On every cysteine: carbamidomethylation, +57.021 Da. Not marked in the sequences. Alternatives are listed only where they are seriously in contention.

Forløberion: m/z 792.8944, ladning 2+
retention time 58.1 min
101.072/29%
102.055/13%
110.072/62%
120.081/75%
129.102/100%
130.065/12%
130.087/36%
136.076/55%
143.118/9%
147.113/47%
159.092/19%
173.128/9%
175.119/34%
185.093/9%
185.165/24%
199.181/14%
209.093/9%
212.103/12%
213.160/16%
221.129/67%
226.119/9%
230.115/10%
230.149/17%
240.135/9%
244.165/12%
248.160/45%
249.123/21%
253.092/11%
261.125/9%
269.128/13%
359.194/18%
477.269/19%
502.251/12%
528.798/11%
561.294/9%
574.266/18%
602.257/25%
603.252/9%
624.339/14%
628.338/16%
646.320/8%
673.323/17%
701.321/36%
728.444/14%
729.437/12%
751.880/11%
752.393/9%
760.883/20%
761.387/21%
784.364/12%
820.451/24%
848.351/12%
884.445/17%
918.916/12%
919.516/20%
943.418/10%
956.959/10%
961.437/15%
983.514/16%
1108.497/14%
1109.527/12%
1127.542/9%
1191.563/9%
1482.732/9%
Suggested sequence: TFTDHVM[+15.9949]LFTQTK (90%)
Calculated mass: 1583.7654 Da; Bond coverage: 8 of 12; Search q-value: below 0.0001; Source protein: Probable ATP-dependent RNA helicase DDX27 (DDX27, Q96GQ7); Location: 430-442; Taxon: Homo sapiens; Neutral mass: 1583.774 Da; Order not shown by the fragments: T1-F2, T3-H5, T10-Q11
Annotation:
147.113 → y1 +K
248.160 → y2 +T
477.269 → y4 +TQ
624.339 → y5 +F
884.445 → y7 +M[+15.9949]L
983.514 → y8 +V
249.123 → b2 +TF
602.257 → b5 +TDH
701.321 → b6 +V
848.351 → b7 +M[+15.9949]
961.437 → b8 +L
1108.497 → b9 +F
129.102 → y1-H2O
130.087 → y1-NH3
230.149 → y2-H2O
359.194 → y3-NH3
820.451 → y7-CH4SO
919.516 → y8-CH4SO
943.418 → b8-H2O
1191.563 → b10-H2O
221.129 → a2
760.883 → prec-CH4SO 2+
784.364 → prec-NH3 2+
253.092 → int DH
261.125 → int M[+15.9949]L
101.072 → immonium Q
110.072 → immonium H
120.081 → immonium F
761.387 → prec-CH4SO 2+ iso1

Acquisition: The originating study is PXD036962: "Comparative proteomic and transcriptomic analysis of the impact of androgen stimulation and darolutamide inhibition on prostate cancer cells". Species: Homo sapiens. Sample conditions: strain: VCaP; material: prostate cancer cell line. Enzyme used for proteolysis: trypsin. Acquisition: HCD on Q Exactive Plus.